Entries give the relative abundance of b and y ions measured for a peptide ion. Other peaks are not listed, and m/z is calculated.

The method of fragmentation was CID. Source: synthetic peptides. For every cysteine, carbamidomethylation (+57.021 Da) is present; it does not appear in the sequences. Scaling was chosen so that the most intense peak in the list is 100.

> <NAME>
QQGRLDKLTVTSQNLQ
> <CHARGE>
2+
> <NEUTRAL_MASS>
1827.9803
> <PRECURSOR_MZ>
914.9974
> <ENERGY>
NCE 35
374.20=5 <y3>
470.25=5 <b4>
502.26=8 <y4>
566.32=6 <y10 2+>
570.33=3 <b10 2+>
583.33=5 <b5>
589.29=8 <y5>
620.85=2 <b11 2+>
623.84=2 <y11 2+>
664.37=8 <b12 2+>
680.38=19 <y12 2+>
690.34=41 <y6>
698.36=51 <b6>
728.40=10 <b13 2+>
758.43=10 <y13 2+>
785.42=21 <b14 2+>
786.94=17 <y14 2+>
789.41=16 <y7>
826.45=17 <b7>
841.96=100 <b15 2+>
850.97=19 <y15 2+>
890.46=22 <y8>
939.54=21 <b8>
1003.54=14 <y9>
1040.58=13 <b9>
1131.64=54 <y10>
1139.65=59 <b10>
1240.70=11 <b11>
1246.66=8 <y11>
1327.73=8 <b12>
1359.75=5 <y12>
1455.79=3 <b13>
1515.85=3 <y13>
1572.87=6 <y14>

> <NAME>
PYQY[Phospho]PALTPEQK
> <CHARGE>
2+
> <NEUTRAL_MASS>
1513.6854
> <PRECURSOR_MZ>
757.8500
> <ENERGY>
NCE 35
261.12=6 <b2>
275.17=7 <y2>
389.18=14 <b3>
404.21=2 <y3>
501.27=71 <y4>
563.76=2 <y9 2+>
602.31=47 <y5>
627.79=24 <y10 2+>
632.21=65 <b4>
709.32=13 <y11 2+>
715.40=9 <y6>
729.26=3 <b5>
786.44=4 <y7>
800.30=7 <b6>
883.49=100 <y8>
913.39=40 <b7>
1014.43=39 <b8>
1126.52=27 <y9>
1240.53=7 <b10>
1254.58=10 <y10>
1368.59=3 <b11>
1417.64=1 <y11>

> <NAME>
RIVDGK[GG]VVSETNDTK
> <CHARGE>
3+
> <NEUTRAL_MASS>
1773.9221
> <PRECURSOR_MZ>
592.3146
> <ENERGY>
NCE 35
242.65=2 <b4 2+>
248.16=19 <y2>
270.19=6 <b2>
271.16=3 <b5 2+>
363.19=5 <y3>
369.26=30 <b3>
392.23=13 <b6 2+>
397.68=3 <y7 2+>
441.76=44 <b7 2+>
447.21=7 <y8 2+>
477.23=41 <y4>
484.29=32 <b4>
491.30=47 <b8 2+>
496.75=5 <y9 2+>
534.81=11 <b9 2+>
541.31=13 <b5>
578.28=15 <y5>
599.33=1 <b10 2+>
617.82=2 <y10 2+>
646.33=12 <y11 2+>
649.86=5 <b11 2+>
703.84=2 <y12 2+>
706.88=3 <b12 2+>
707.32=22 <y6>
753.38=1 <y13 2+>
764.39=72 <b13 2+>
783.45=22 <b6>
794.35=100 <y7>
814.92=5 <b14 2+>
882.52=15 <b7>
893.42=65 <y8>
981.58=5 <b8>
992.49=11 <y9>
1068.62=1 <b9>